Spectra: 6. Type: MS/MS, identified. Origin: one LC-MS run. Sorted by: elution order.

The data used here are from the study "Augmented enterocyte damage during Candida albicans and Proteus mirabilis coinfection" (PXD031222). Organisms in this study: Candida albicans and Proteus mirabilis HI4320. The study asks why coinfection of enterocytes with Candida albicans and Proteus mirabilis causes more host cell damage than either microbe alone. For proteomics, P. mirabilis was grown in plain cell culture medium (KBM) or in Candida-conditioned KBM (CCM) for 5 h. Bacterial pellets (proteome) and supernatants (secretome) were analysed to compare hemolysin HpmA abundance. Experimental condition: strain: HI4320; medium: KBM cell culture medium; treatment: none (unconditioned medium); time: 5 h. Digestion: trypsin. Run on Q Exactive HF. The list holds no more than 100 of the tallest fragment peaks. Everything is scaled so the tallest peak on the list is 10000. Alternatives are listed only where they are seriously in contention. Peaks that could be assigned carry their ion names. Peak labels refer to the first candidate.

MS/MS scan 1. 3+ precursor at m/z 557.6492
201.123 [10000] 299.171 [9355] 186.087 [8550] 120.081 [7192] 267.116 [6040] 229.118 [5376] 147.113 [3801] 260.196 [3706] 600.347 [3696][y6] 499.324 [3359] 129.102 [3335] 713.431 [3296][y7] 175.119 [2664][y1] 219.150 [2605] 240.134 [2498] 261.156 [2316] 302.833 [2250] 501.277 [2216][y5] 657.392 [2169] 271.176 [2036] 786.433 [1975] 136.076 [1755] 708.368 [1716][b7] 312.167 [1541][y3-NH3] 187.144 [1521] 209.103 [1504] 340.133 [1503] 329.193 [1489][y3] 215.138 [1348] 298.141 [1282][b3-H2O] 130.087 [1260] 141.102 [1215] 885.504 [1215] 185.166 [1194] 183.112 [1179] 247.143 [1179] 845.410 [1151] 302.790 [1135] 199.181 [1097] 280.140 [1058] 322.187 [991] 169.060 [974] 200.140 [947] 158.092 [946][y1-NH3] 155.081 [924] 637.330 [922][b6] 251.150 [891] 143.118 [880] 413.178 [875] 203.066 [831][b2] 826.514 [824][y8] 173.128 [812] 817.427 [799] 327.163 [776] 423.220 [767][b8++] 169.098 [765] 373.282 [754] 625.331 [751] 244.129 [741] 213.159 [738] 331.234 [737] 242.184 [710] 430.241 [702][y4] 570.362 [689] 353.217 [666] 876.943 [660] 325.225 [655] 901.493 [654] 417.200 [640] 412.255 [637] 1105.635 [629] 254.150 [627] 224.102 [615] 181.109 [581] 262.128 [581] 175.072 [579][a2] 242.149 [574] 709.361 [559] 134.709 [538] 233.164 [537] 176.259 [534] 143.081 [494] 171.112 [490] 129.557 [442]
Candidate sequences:
1. DSLIHAAHIIVATPGR [confident]
Chemical formula: C74H123N23O21 | Intensity explained: 16% | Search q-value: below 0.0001
Apparently also in the isolation window: DLVESAPAALK [z=2] - y1 147.113, b2 229.118, y2 260.196, y3 331.234, y5 499.324, y6 570.362, y7 657.392, y8 786.433, y9 885.504

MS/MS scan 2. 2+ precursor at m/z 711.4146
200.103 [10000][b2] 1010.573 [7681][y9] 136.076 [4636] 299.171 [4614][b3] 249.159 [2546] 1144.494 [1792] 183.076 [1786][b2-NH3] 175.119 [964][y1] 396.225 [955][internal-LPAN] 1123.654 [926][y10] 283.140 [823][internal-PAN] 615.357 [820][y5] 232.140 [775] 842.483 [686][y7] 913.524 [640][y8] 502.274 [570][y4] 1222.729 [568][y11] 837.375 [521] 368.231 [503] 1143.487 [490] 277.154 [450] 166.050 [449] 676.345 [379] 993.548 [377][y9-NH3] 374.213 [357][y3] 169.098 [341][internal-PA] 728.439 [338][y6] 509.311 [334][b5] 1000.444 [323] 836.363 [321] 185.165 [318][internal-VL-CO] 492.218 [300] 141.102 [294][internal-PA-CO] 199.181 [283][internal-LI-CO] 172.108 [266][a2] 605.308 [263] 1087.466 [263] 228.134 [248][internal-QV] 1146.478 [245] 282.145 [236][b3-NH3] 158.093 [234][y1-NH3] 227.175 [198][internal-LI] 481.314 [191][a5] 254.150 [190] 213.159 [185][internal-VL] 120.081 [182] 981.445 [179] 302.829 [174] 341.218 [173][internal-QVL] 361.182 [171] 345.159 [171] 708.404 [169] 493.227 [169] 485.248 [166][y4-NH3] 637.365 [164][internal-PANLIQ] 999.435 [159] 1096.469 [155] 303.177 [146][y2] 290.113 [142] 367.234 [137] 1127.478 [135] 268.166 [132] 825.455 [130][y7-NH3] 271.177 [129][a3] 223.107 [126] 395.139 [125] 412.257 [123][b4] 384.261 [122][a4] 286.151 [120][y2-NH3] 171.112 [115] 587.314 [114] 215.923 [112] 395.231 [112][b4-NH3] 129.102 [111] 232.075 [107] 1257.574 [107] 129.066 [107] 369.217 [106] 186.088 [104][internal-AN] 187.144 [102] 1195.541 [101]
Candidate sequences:
1. AQVLPANLIQAQR [confident]
Chemical formula: C62H108N20O18 | Intensity explained: 67% | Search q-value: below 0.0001
Apparently also in the isolation window: YIGSYC[Carbamidomethyl]ALMEGR [z=2] - y2 232.140, b2 277.154, y3 361.182, y5 605.308, y6 676.345, y8 999.435, y10 1143.487

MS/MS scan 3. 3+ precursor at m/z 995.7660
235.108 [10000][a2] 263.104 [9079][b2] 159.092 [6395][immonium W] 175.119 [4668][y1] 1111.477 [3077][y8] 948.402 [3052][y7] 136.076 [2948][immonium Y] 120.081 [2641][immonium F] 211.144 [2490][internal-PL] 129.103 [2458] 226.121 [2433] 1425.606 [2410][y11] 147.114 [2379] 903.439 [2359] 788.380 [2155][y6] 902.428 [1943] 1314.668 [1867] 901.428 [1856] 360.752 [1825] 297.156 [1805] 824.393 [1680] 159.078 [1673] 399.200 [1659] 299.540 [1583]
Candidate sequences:
1. DFIWC[Carbamidomethyl]QEEPLNQGAWYC[Carbamidomethyl]SQHNFR [probable]
Chemical formula: C133H181N37O39S2 | Intensity explained: 66% | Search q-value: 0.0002

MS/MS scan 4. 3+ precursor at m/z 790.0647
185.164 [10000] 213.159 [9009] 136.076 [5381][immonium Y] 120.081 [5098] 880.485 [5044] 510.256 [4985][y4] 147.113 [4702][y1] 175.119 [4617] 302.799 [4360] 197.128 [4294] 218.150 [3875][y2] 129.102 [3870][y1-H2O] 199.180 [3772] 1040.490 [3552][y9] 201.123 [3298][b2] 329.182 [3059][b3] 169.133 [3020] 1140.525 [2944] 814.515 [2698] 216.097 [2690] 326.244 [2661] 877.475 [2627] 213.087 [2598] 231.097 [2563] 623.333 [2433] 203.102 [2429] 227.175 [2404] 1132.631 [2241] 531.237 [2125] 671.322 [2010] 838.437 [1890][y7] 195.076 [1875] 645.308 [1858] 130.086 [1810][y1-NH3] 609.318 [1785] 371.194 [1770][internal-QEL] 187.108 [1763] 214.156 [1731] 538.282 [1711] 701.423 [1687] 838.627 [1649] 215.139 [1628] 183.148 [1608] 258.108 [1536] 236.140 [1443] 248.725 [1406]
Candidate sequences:
1. LSQELTAIETELSDSQIYEAK [probable]
Chemical formula: C102H166N24O40 | Intensity explained: 27% | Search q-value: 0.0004

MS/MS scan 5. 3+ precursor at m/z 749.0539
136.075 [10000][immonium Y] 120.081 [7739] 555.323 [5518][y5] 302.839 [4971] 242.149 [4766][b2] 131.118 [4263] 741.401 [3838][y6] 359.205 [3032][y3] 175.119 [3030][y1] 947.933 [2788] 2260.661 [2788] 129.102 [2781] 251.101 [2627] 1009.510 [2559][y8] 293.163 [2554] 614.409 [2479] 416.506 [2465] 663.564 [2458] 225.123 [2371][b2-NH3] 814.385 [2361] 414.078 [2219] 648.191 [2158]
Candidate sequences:
1. LQLDYVDLYLMHWPVPSR [probable]
Chemical formula: C106H157N25O27S | Intensity explained: 44% | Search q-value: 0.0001

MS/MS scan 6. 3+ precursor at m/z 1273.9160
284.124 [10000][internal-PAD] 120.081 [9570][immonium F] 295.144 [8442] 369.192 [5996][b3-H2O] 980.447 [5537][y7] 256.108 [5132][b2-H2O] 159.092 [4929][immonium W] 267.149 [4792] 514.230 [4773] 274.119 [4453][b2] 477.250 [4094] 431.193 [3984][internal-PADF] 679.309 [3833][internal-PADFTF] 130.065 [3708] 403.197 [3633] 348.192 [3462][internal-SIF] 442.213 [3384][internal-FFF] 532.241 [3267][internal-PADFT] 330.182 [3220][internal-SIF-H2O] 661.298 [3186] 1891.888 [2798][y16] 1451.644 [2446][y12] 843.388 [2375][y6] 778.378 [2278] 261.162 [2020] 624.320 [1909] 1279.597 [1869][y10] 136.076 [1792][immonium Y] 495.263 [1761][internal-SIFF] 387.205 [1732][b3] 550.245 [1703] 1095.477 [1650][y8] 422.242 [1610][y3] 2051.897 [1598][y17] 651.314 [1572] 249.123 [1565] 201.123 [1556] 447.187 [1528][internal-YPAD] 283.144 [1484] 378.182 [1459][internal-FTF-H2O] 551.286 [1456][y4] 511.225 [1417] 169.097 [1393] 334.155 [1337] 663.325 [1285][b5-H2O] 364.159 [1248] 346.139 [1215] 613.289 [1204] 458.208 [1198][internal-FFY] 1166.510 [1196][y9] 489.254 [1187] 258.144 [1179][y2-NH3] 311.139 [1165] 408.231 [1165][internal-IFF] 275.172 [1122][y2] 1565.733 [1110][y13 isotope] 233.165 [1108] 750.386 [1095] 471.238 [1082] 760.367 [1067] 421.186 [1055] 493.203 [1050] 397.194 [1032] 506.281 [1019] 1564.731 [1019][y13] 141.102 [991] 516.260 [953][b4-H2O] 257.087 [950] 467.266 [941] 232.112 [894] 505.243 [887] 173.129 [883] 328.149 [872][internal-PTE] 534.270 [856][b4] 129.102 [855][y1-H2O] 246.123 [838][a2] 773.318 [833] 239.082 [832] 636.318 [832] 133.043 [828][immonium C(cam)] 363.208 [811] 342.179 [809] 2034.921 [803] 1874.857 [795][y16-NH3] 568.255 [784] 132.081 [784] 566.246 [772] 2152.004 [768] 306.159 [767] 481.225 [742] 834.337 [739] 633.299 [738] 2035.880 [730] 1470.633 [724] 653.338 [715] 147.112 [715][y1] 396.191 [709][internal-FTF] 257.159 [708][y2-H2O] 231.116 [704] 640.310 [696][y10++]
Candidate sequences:
1. WSIFFFYPADFTFVC[Carbamidomethyl]PTELGDLADHYEEFQK [confident]
Chemical formula: C184H243N37O51S | Intensity explained: 56% | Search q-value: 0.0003